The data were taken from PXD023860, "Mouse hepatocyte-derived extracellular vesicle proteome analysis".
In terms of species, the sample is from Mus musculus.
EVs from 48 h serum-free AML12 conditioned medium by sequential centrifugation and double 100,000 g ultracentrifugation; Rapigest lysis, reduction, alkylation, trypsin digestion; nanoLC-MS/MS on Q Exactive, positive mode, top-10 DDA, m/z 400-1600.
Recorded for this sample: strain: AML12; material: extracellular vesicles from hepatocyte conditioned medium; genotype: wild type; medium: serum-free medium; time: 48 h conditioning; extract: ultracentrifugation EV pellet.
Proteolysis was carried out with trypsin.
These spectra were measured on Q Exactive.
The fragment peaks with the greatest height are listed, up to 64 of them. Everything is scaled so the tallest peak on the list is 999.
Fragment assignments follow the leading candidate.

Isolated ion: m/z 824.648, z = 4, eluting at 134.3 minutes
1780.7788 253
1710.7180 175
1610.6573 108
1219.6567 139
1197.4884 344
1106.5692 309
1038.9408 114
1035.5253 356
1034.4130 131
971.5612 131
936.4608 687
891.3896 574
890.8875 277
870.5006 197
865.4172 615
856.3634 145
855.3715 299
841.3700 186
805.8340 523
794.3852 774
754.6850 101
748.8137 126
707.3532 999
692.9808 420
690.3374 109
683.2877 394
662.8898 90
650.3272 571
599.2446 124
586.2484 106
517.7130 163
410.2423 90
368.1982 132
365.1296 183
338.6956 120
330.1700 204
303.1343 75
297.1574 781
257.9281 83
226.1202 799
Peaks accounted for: y6 (650.3272); y7 (707.3532); y8 (794.3852); y9 (865.4172); y10 (936.4608); y11 (1035.5253); y12 (1106.5692); y13 (1219.6567); b7 (1034.4130); b7++ (517.7130); b8 (1197.4884); b8++ (599.2446); b10++ (683.2877); b11++ (748.8137); b13 (1610.6573); b13++ (805.8340); b14++ (855.3715); b15 (1780.7788); b15++ (890.8875); y7-NH3 (690.3374); PQ internal (226.1202); APQ internal (297.1574); APQA internal (368.1982); PQAL internal (410.2423); b15++ iso1 (891.3896)
Proposed sequence: FC(+57.02)QEFQH(+57.02)YPAMGGVAPQALAVAASGPGSSFR 0.40; alternatively FC(+57.02)QE(+57.02)FQHYPAMGGVAPQALAVAASGPGSSFR 0.10; alternatively (+57.02)-FC(+57.02)QEFQHYPAMGGVAPQALAVAASGPGSSFR 0.05
The site of the modification is ambiguous.
Observed mass: 3294.563 Da